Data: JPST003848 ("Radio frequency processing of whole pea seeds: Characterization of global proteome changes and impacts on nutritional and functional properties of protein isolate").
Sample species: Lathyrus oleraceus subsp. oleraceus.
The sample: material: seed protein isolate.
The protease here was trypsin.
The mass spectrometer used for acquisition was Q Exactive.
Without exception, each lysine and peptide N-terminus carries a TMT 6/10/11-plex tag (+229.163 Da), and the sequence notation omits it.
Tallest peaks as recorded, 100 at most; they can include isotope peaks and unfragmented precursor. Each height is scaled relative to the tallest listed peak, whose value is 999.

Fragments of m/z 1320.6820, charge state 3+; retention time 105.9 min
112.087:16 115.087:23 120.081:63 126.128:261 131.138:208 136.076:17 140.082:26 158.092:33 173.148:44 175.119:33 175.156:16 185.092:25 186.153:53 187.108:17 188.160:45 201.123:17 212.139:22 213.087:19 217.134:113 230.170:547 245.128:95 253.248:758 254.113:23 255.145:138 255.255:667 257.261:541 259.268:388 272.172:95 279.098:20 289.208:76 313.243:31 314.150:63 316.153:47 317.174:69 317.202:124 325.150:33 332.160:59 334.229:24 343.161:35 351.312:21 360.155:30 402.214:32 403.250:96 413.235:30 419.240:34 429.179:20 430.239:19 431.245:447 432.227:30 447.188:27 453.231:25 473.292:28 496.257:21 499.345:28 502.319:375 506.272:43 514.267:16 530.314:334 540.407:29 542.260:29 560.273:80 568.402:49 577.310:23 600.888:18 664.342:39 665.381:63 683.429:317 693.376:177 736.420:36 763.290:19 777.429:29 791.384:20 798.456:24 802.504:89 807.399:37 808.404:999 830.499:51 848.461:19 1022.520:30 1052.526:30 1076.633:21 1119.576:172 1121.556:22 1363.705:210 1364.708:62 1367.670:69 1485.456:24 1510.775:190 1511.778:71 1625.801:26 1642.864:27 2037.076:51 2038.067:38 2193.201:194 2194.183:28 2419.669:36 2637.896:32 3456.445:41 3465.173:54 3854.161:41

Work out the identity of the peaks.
[(808.404, "b5"), (230.170, "tag ion"), (431.245, "b2"), (502.319, "a3"), (530.314, "b3"), (683.429, "DPLK internal"), (126.128, "reporter"), (1363.705, "y13"), (131.138, "reporter"), (2193.201, "y18"), (1510.775, "y14"), (693.376, "b4"), (1119.576, "y11"), (255.145, "y2-NH3"), (317.202, "b1"), (403.250, "a2"), (245.128, "y4-NH3^2"), (272.172, "y2"), (560.273, "PFSLD internal"), (289.208, "a1"), (1511.778, "y14 13C"), (1367.670, "b10"), (120.081, "F immonium"), (665.381, "a4"), (314.150, "PFS-H2O internal"), (1364.708, "y13 13C"), (332.160, "PFS internal"), (830.499, "PLKDF internal"), (568.402, "PLK internal"), (316.153, "SLD internal"), (506.272, "y4"), (664.342, "y6"), (343.161, "PSSA internal"), (419.240, "y3"), (158.092, "y1-NH3"), (175.119, "y1"), (402.214, "y3-NH3"), (1022.520, "y10"), (1052.526, "b7"), (413.235, "b2-H2O"), (360.155, "DPF internal"), (777.429, "y7"), (473.292, "KD internal"), (447.188, "DPFS internal"), (1625.801, "y15"), (185.092, "PS internal"), (577.310, "y5"), (1121.556, "b8-H2O"), (791.384, "b5-NH3"), (279.098, "YD internal"), (213.087, "DP internal"), (848.461, "y8"), (201.123, "SL internal"), (136.076, "Y immonium"), (514.267, "LDVW internal"), (112.087, "R-NH3 immonium")]

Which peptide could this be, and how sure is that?
SNVYDPFSLDVWDPLKDFPFPSSALSASFPR (confidence 99%)

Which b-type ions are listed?
b1, b2, b3, b4, b5, b7 and b10.

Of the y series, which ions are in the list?
y1, y2, y3, y4, y5, y6, y7, y8, y10, y11, y13, y14, y15 and y18.